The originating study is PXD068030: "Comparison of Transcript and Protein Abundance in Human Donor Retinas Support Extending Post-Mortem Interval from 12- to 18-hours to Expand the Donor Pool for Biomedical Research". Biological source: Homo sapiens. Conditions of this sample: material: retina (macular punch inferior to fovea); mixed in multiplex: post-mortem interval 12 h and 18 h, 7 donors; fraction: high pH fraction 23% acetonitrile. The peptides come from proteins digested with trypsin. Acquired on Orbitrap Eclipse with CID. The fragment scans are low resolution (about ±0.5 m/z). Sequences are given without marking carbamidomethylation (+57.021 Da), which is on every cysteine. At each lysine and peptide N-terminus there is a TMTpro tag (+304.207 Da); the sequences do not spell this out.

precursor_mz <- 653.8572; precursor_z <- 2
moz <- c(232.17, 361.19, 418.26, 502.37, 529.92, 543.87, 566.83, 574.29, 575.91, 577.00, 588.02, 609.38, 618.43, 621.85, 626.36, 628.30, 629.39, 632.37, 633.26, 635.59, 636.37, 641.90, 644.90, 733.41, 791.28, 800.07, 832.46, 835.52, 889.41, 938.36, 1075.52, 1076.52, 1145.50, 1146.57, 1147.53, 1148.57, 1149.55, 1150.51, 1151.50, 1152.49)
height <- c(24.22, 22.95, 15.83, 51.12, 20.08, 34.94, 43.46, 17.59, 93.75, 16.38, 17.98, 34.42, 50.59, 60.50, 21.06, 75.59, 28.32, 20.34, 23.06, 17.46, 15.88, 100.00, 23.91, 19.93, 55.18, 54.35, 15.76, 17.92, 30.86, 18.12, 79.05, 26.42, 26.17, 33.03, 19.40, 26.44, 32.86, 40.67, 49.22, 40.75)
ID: LWEVQDGR
Confidence: probable
Next best: none found
Theoretical neutral mass: 1305.7002 Da
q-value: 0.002
Taxon: Homo sapiens
Matched peaks:
232.17	y2
418.26	b1
574.29	y5
644.90	precursor-18(2+)
733.41	b3
832.46	b4
889.41	y7
1075.52	b6
1076.52	b6 13C